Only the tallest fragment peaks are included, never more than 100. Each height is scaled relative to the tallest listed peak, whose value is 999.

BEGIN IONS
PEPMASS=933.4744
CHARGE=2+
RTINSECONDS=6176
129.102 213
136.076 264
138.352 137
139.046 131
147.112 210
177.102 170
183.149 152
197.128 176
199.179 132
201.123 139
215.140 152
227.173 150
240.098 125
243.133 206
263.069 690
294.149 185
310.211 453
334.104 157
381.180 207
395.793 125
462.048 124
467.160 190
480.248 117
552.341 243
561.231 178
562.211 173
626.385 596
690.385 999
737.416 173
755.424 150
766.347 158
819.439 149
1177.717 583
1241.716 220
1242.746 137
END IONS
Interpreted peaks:
ion	m/z
y1 +K	147.112
y2 +M[Oxidation]	294.149
y3 +S	381.180
y4 +V	480.248
y6 +PI	690.385
y11	1241.716
b4	467.160
y1-H2O	129.102
y6-CH4SO	626.385
y7-CH4SO	755.424
y11-CH4SO	1177.717
b6-CH4SO	561.231
a2	177.102
internal PVL	310.211
internal M[Oxidation]DA	334.104
internal PVLLE	552.341
Putative peptide: GFM[Oxidation]DASPVLLEPIVSM[Oxidation]K, confident
PTMs: oxidation on M3 and oxidation on M16
Monoisotopic mass: 1864.9315 Da
Error: +1.5 ppm
Bonds covered: 7 of 16
Observed mass: 1864.934 Da
Order not shown by the fragments: G1-D4, A5-S6, P7-E11, P12-I13

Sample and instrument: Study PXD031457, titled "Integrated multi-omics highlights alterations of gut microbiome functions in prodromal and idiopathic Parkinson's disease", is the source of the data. Conditions of this sample: organism: human gut metagenome; material: feces. Proteins were cut into peptides with trypsin. Mass spectrometer used: Q Exactive HF.